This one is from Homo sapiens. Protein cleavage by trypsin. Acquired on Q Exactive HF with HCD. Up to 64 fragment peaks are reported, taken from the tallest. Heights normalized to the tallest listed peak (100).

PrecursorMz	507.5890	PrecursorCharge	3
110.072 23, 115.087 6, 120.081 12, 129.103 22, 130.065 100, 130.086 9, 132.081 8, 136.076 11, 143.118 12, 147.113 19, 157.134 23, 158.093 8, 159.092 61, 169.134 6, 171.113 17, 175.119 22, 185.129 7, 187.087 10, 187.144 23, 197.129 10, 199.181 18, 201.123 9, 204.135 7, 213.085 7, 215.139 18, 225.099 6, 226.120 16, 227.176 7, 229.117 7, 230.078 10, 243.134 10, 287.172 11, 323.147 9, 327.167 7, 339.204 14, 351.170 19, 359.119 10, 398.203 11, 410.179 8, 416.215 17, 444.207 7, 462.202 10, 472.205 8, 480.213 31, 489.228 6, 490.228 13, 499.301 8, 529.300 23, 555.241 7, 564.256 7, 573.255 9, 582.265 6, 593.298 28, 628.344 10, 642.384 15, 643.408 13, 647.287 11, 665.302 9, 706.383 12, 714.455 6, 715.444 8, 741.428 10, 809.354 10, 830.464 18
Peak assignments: 129.103 is y1-H2O, 130.086 is y1-NH3, 147.113 is y1, 187.144 is a2, 197.129 is b2-H2O, 215.139 is b2, 287.172 is y3-CH4SO, 351.170 is y3, 359.119 is internal NDE, 416.215 is a4, 444.207 is b4, 462.202 is y4-H2O, 472.205 is internal LNDE, 480.213 is y4, 529.300 is y5-CH4SO, 555.241 is b5-H2O, 573.255 is b5, 593.298 is y5, 642.384 is y6-CH4SO, 706.383 is y6
Call: TLNDELEIIEGM[+15.9949]K [firm]
Mods: oxidation on M12; Formula: C64H109N15O25S; Calculated monoisotopic mass: 1519.7440 Da; Explained intensity: 34%; Bonds covered: 8 of 12; From protein: 60 kDa heat shock protein, mitochondrial (HSPD1, P10809)